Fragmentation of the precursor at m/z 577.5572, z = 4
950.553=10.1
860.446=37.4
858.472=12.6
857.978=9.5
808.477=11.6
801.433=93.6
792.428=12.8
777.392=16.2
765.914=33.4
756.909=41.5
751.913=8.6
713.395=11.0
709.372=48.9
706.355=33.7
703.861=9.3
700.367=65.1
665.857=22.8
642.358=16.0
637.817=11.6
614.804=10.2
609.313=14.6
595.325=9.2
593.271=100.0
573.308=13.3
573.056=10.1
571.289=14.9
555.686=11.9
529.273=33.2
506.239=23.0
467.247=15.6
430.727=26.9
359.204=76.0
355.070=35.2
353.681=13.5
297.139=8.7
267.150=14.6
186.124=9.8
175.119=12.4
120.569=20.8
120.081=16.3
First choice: K(+57.02)VHINGC(+57.02)HTLLSLALSM(+15.99)PSR - 50% or (+57.02)-KVHINGC(+57.02)HTLLSLALSM(+15.99)PSR - 30% or KVHINGC(+57.02)H(+57.02)TLLSLALSM(+15.99)PSR - 5%
Organism: Caenorhabditis elegans | Neutral mass: 2306.200 Da
Explained peaks, assuming the first:
| m/z | ion |
|---|---|
| 175.119 | y1 |
| 297.139 | y5^2+ |
| 353.681 | y6^2+ |
| 359.204 | y3 |
| 506.239 | y4 |
| 529.273 | y5-CH4SO |
| 573.056 | prec-H2O^4+ |
| 573.308 | prec-H2O^4+ isotope |
| 593.271 | y5 |
| 609.313 | b10^2+ |
| 642.358 | y6-CH4SO |
| 665.857 | b11^2+ |
| 700.367 | b12-H2O^2+ |
| 706.355 | y6 |
| 709.372 | b12^2+ |
| 713.395 | y7-CH4SO |
| 756.909 | b13-H2O^2+ |
| 765.914 | b13^2+ |
| 777.392 | y7 |
| 792.428 | b14-H2O^2+ |
| 801.433 | b14^2+ |
| 857.978 | b15^2+ |
| 858.472 | b15^2+ isotope |

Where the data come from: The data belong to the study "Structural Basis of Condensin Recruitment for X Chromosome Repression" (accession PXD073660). Sample origin: Caenorhabditis elegans. Recorded for this sample: treatment: BS3 cross-linking; dose: 0.5 mM BS3; extract: in-gel trypsin digest of cross-linked bands. The protease used was trypsin. Mass spectrometer used: Orbitrap Ascend.